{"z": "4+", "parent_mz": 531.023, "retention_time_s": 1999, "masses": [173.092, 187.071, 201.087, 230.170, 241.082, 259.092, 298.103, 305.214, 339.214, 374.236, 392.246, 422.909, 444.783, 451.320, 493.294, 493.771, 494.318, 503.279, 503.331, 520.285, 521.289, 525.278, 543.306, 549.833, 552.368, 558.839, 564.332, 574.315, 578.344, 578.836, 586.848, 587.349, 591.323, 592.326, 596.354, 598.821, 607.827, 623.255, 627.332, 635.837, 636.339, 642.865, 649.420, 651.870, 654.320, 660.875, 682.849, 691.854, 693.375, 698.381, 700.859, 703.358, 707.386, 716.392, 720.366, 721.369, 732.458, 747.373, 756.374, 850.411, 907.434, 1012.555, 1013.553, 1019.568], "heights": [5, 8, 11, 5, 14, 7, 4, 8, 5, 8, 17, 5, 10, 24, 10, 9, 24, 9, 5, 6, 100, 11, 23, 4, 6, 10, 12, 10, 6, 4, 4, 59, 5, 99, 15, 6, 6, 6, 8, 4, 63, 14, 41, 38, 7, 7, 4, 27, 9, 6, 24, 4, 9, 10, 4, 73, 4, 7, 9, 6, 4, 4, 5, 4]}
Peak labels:
173.092 → int(EA-CO)
187.071 → int(EG)
201.087 → int(EA)
241.082 → int(EE-H2O)
259.092 → int(EE)
305.214 → tag ion
392.246 → b1
444.783 → y5-H3PO4(2+)
451.320 → y1
493.294 → a2
493.771 → y5(2+)
494.318 → y6-H3PO4(2+)
503.279 → b2-H2O
521.289 → b2
543.306 → y6(2+)
552.368 → y2
558.839 → y7-H3PO4(2+)
564.332 → a3
574.315 → b3-H2O
587.349 → y8-H3PO4(2+)
592.326 → b3
598.821 → y7-H2O(2+)
607.827 → y7(2+)
627.332 → y8-H2O(2+)
636.339 → y8(2+)
649.420 → y3
651.870 → y9-H3PO4(2+)
691.854 → y9-H2O(2+)
693.375 → a4
700.859 → y9(2+)
703.358 → b4-H2O
716.392 → y10-H3PO4(2+)
721.369 → b4
732.458 → y4-H3PO4
756.374 → y10-H2O(2+)
850.411 → b5
907.434 → b6
Peptide candidates: {"[TMTpro]-SEAEEGEVRT[Phospho]PTK[TMTpro]": 0.99}
Calculated mass: 2120.0648 Da
Intensity explained: 83%
Bonds covered: 11 of 12
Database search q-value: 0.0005
Source protein: Band 4.1-like protein 1 (EPB41L1, Q9H4G0)
Protein positions: 466-478
Protein's organism: Homo sapiens
Measured neutral mass: 2120.063 Da

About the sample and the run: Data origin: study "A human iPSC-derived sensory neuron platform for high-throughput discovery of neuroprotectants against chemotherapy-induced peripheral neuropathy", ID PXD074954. The material is from Homo sapiens. Sample details: run type: fraction series; extract: Fe-NTA phosphopeptide enrichment; fraction: 19. Proteolysis: trypsin. Instrument: Orbitrap Ascend; fragmentation: HCD.